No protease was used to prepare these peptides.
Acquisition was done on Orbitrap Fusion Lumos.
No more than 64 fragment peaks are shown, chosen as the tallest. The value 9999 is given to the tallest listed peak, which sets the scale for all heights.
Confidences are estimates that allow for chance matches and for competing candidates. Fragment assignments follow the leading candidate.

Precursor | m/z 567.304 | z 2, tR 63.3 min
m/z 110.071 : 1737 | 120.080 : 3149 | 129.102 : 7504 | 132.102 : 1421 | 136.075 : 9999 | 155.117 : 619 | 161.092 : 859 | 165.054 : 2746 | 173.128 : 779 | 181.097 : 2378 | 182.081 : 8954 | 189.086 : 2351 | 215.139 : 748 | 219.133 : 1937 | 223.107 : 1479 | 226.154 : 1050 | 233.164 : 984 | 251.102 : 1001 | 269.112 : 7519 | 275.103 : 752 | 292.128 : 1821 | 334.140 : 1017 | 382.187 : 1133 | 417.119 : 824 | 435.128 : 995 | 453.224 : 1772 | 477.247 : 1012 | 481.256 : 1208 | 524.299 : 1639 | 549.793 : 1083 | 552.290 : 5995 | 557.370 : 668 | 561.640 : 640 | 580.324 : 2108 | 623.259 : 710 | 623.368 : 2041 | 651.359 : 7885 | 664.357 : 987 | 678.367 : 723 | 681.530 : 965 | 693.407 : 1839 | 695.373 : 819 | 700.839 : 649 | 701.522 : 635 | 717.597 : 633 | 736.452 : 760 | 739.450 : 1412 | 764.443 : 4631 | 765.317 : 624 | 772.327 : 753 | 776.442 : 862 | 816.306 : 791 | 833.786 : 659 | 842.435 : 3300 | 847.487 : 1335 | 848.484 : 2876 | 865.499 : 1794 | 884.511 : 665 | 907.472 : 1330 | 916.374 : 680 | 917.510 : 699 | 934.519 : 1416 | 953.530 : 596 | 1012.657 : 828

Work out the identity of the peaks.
[(110.07, "H immonium"), (120.08, "F immonium"), (136.08, "Y immonium"), (161.09, "TS-CO internal"), (182.08, "y1"), (189.09, "TS internal"), (215.14, "IT internal"), (251.10, "y2-H2O"), (269.11, "y2"), (382.19, "PFH internal"), (453.22, "b4"), (481.26, "PFHV internal"), (524.30, "a5"), (552.29, "b5"), (580.32, "PFHVV internal"), (623.37, "a6"), (651.36, "b6"), (693.41, "PFHVVI internal"), (736.45, "a7"), (764.44, "b7"), (847.49, "b8-H2O"), (934.52, "b9-H2O")]

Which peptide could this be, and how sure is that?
{"APFHVVITSY": "99%"}

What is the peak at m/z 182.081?
Ion y1 is the peak at m/z 182.081: the last residue (Y), charge 1+.

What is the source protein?
Chromatin-remodeling ATPase INO80 (INO80, Q9ULG1, Homo sapiens), residues 622 to 631.

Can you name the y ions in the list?
y1 and y2.

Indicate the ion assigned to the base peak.
The peak at m/z 136.075 is the ion Y immonium, which here means the immonium ion of tyrosine.